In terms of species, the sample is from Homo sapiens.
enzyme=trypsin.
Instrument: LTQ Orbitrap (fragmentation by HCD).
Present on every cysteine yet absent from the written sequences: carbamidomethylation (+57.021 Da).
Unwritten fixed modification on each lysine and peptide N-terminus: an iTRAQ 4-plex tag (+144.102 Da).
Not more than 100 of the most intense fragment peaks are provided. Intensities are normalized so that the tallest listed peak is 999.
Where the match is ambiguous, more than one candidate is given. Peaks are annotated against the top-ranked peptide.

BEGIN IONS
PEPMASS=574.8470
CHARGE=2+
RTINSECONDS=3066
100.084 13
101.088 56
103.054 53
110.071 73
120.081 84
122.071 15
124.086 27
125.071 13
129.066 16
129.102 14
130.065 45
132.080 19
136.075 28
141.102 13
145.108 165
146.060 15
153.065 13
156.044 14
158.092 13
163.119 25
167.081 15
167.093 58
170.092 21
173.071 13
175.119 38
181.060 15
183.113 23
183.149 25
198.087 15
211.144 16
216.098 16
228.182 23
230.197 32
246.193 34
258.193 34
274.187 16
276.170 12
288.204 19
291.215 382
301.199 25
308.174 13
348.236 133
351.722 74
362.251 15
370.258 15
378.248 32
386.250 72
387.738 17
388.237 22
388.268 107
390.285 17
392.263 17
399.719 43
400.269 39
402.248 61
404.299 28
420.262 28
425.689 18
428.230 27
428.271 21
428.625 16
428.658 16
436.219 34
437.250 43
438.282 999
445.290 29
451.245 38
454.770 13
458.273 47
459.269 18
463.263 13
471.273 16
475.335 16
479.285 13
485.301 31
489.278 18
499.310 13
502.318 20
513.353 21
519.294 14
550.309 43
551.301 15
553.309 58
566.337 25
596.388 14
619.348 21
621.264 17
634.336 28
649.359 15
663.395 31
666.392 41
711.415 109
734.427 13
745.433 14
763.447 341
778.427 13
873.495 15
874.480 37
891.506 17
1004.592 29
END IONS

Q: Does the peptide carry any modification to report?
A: No, nothing to report.

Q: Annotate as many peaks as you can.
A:
mz,ion
291.215,y1 +K
438.282,y2 +F
553.309,y3 +D
666.392,y4 +L
763.447,y5 +P
891.506,y6 +Q
258.193,b1 +L
386.250,b2 +Q
596.388,b4 +PL
711.415,b5 +D
274.187,y1-NH3
745.433,y5-H2O
873.495,y6-H2O
874.480,y6-NH3
437.250,y6-H2O++
230.197,a1
566.337,parent-NH3++
183.149,internal PL-CO
211.144,internal PL
120.081,imm. F
145.108,tag ion

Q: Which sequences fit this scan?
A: LQPLDFK
Certainty: near certain, 99%

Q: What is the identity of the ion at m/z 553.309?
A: Peak at m/z 553.309, assigned y3: the last 3 residues (DFK), charge 1+.

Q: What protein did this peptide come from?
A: Antithrombin-III (SERPINC1, P01008), residues 202 to 208 (other genes whose proteins hold it: 1).

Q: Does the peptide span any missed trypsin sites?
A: Missed sites: 0.

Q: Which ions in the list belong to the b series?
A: b1, b2, b4 and b5.